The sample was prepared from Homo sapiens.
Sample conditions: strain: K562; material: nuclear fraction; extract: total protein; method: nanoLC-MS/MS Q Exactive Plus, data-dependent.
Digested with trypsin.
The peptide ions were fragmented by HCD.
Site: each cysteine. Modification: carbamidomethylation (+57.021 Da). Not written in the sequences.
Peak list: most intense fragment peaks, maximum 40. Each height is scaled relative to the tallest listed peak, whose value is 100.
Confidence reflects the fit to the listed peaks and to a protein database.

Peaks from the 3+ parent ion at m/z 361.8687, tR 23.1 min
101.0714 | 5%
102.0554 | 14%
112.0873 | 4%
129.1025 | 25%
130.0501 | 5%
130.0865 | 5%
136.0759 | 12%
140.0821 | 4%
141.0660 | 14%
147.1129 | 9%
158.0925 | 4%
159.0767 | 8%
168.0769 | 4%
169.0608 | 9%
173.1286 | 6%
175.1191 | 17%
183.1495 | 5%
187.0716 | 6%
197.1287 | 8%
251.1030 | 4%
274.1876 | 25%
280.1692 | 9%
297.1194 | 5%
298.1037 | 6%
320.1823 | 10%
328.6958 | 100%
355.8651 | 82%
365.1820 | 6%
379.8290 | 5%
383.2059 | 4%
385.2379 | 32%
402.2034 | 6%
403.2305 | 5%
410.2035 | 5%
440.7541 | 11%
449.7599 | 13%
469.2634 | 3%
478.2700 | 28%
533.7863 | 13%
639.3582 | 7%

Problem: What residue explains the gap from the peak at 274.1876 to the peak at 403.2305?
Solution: Difference 129.0429, in line with glutamate (E) (residue mass 129.0426).

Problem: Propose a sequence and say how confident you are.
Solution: {"QGELPREVR": 0.99}

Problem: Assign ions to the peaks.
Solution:
175.1191: y1 +R
274.1876: y2 +V
403.2305: y3 +E
280.1692: y4²⁺ +R
328.6958: y5²⁺ +P
385.2379: y6²⁺ +L
449.7599: y7²⁺ +E
478.2700: y8²⁺ +G
639.3582: y5-NH3
320.1823: y5-NH3²⁺
440.7541: y7-H2O²⁺
469.2634: y8-H2O²⁺
168.0769: b2-H2O
169.0608: b2-NH3
297.1194: b3-H2O
298.1037: b3-NH3
410.2035: b4-H2O
101.0714: a1
158.0925: a2
355.8651: p-H2O³⁺
159.0767: internal GE-CO
187.0716: internal GE
383.2059: internal PRE
102.0554: Imm-E
112.0873: Imm-R-NH3